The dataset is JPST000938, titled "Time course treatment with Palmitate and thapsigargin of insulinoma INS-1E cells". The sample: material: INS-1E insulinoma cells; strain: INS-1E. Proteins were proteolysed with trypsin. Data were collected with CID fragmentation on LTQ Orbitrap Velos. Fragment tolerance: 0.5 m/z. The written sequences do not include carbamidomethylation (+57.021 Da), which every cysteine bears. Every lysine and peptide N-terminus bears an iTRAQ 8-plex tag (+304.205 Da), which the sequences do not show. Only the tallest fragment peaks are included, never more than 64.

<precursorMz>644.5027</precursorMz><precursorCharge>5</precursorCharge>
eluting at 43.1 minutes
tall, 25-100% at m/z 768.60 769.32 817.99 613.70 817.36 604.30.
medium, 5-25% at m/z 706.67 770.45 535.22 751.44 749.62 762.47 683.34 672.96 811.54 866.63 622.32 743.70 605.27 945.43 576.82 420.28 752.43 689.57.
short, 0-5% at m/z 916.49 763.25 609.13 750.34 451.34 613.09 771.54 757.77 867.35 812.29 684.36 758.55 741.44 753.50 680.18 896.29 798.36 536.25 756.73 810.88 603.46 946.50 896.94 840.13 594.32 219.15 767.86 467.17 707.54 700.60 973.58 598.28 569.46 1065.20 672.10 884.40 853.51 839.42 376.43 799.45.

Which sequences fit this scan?
1. DDSFFGETSHNYHKFDSEYER: high

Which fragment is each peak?
768.60 = y16+++ | 769.32 = b4 | 817.36 = y17+++ | 604.30 = b3-H2O | 706.67 = y14+++ | 770.45 = b4 iso1 | 535.22 = b2 | 751.44 = b4-H2O | 749.62 = y15+++ | 762.47 = b11-H2O++ or y16-H2O+++ | 683.34 = y5 | 672.96 = y13+++ | 622.32 = b3 | 605.27 = b3-H2O iso1 | 945.43 = y7 | 420.28 = b1 | 752.43 = b4-H2O iso1 | 916.49 = b5 | 684.36 = y5 iso1 | 741.44 = a4 | 798.36 = y6 | 536.25 = b2 iso1 | 946.50 = y7 iso1 | 594.32 = a3 | 467.17 = y3 | 973.58 = b6 | 799.45 = y6 iso1